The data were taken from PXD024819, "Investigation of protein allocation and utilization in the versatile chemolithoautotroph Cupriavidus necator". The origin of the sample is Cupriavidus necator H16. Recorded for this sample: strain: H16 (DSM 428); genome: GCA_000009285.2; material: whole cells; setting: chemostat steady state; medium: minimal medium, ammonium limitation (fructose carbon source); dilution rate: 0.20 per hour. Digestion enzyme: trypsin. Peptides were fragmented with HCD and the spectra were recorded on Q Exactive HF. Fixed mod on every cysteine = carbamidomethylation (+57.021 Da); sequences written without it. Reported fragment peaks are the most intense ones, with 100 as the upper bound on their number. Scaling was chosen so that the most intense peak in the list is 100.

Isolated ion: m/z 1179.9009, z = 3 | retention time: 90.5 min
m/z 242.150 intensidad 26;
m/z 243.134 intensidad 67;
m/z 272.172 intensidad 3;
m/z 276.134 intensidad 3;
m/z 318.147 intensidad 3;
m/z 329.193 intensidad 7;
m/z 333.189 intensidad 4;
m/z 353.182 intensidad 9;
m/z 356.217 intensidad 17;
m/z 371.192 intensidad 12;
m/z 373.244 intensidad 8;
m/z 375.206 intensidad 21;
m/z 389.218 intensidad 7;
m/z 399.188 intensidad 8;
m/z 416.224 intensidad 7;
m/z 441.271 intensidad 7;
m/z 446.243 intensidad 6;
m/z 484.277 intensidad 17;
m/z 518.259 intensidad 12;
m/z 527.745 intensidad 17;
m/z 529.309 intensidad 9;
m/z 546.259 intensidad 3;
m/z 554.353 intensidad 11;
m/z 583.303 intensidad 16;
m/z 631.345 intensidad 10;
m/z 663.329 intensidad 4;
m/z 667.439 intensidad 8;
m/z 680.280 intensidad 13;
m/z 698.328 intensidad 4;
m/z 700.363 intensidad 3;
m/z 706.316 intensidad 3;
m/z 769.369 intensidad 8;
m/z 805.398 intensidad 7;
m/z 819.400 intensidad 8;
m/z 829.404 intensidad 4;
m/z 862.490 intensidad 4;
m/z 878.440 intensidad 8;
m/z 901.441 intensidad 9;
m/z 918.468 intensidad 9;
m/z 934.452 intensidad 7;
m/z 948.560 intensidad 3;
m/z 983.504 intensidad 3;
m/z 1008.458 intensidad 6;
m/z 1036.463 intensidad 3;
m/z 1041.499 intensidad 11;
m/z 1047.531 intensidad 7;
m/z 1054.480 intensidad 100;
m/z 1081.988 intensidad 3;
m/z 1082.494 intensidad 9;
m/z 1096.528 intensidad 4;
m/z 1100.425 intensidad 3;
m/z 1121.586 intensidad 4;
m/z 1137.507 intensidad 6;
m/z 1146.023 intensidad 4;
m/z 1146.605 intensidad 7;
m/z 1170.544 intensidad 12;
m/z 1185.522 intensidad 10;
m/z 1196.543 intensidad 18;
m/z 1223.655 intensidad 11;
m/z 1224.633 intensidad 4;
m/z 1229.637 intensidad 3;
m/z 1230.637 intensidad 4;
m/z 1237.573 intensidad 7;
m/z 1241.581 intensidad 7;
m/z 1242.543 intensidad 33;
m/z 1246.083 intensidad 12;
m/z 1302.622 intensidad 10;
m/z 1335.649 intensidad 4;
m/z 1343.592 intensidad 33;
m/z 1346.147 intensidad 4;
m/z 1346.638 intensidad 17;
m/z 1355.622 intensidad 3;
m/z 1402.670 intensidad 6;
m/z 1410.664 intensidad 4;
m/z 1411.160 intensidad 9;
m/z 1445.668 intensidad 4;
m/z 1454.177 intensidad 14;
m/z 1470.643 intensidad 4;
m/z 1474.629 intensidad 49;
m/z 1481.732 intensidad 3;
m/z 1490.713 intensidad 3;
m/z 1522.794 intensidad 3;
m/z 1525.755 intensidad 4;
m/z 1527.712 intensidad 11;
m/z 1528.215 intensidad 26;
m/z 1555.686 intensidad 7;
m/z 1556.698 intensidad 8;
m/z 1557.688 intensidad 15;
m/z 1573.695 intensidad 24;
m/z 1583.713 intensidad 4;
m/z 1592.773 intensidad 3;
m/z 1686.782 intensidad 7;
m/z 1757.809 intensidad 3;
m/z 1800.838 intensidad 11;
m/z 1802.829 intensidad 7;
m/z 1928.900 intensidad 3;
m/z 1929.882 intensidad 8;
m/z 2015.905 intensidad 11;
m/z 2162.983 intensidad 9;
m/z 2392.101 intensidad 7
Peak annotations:
* 242.150 = internal LQ
* 243.134 = b2
* 276.134 = internal QF
* 353.182 = internal ELQ-18
* 356.217 = b3
* 371.192 = internal ELQ
* 375.206 = y3
* 389.218 = internal LQF
* 446.243 = y4
* 484.277 = b4
* 518.259 = internal ELQF
* 527.745 = y10(2+)
* 583.303 = y5
* 631.345 = b5
* 698.328 = y6
* 700.363 = b6-18
* 769.369 = y7
* 829.404 = b7-18
* 934.452 = b8
* 1008.458 = y20(2+)
* 1036.463 = y10-18
* 1047.531 = b9
* 1054.480 = y10
* 1081.988 = y21(2+)
* 1137.507 = y22-17(2+)
* 1146.023 = y22(2+)
* 1146.605 = b10
* 1185.522 = y11
* 1196.543 = y23(2+)
* 1229.637 = b11-18
* 1230.637 = b11-17
* 1237.573 = y24-17(2+)
* 1242.543 = y12
* 1246.083 = y24(2+)
* 1302.622 = y25(2+)
* 1343.592 = y13
* 1346.147 = y26(2+)
* 1410.664 = y27(2+)
* 1411.160 = y27(2+) isotope
* 1445.668 = y28-17(2+)
* 1454.177 = y28(2+)
* 1474.629 = y14
* 1527.712 = y29(2+)
* 1528.215 = y29(2+) isotope
* 1555.686 = y15-18
* 1556.698 = y15-18 isotope
* 1557.688 = y15-18 2nd isotope
* 1573.695 = y15
* 1592.773 = b14-17
* 1686.782 = y16
* 1800.838 = y17
* 1928.900 = y19
* 2015.905 = y20
* 2162.983 = y21
* 2392.101 = y23
Sequence: IELQFSESLVTQFSGANLVMTGMPGMADHAPMK
Probability: 99%
Other possibilities: nothing close
PTMs: none
Precursor error: -0.1 ppm
Explained intensity: 73%
Cleavages seen: 26 of 32
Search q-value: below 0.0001
Order taken from the database: I1-E2, G15-A16, P24-M26, P31-K33